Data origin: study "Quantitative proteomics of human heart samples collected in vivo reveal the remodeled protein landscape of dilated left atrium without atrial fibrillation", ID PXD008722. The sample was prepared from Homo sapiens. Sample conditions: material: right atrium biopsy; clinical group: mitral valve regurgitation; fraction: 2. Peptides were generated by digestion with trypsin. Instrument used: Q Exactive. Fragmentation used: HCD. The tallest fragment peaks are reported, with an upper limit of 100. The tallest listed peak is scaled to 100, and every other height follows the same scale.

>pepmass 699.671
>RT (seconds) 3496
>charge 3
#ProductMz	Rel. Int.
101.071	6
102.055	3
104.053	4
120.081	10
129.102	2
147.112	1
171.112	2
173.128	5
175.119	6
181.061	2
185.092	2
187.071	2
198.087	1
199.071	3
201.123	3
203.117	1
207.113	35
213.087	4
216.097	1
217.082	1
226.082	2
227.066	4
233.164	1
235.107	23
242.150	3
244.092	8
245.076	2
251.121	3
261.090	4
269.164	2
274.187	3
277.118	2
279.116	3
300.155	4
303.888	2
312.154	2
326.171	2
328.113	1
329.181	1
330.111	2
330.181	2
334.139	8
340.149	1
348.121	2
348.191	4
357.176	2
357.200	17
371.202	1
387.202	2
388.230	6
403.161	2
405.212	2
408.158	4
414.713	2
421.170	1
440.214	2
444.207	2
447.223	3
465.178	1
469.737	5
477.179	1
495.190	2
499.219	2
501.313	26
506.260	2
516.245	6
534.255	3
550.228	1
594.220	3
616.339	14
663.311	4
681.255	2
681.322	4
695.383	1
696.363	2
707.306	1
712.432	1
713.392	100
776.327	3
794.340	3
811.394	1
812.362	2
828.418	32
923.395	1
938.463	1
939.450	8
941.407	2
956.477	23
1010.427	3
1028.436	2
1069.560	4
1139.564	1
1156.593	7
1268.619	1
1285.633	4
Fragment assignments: 175.119 (y1); 274.187 (y2); 388.230 (y3); 501.313 (y4); 616.339 (y5); 713.392 (y6); 357.200 (y6^2); 828.418 (y7); 414.713 (y7^2); 956.477 (y8); 1069.560 (y9); 1156.593 (y10); 1285.633 (y11); 235.107 (b2); 348.191 (b3); 405.212 (b4); 534.255 (b5); 681.322 (b6); 812.362 (b7); 941.407 (b8); 1028.436 (b9); 371.202 (y3-NH3); 695.383 (y6-H2O); 696.363 (y6-NH3); 811.394 (y7-NH3); 938.463 (y8-H2O); 939.450 (y8-NH3); 469.737 (y8-H2O^2); 1139.564 (y10-NH3); 1268.619 (y11-NH3); 330.181 (b3-H2O); 387.202 (b4-H2O); 516.245 (b5-H2O); 663.311 (b6-H2O); 923.395 (b8-H2O); 1010.427 (b9-H2O); 207.113 (a2); 506.260 (a5); 171.112 (int. IG); 173.128 (int. SL-CO); 185.092 (int. DP-CO); 187.071 (int. GE); 199.071 (int. ES-H2O); 201.123 (int. SL); 213.087 (int. DP); 216.097 (int. QD-CO); 217.082 (int. ES); 242.150 (int. LQ); 244.092 (int. QD); 251.121 (int. FM-CO); 261.090 (int. ME); 277.118 (int. EF); 279.116 (int. FM); 300.155 (int. IGE); 326.171 (int. PDL); 328.113 (int. DPD); 329.181 (int. SLQ); 330.111 (int. MES-H2O); 334.139 (int. GEF); 348.121 (int. MES); 357.176 (int. LQD); 408.158 (int. EFM); 440.214 (int. PDLN); 444.207 (int. SLQD); 447.223 (int. FIGE); 465.178 (int. GEFM); 495.190 (int. FMES); 101.071 (imm. Q); 102.055 (imm. E); 104.053 (imm. M); 120.081 (imm. F)
What it could be: {"SFIGEFMESLQDPDLNVR": "confident, 99%"}
Modifications: none
Formula: C92H141N23O31S
Monoisotopic mass: 2095.9885 Da
Matched intensity: 91%
Bond coverage: 16 of 17
Source protein: Cullin-associated NEDD8-dissociated protein 2 (CAND2, O75155)
Protein's organism: Homo sapiens
Precursor neutral mass: 2095.991 Da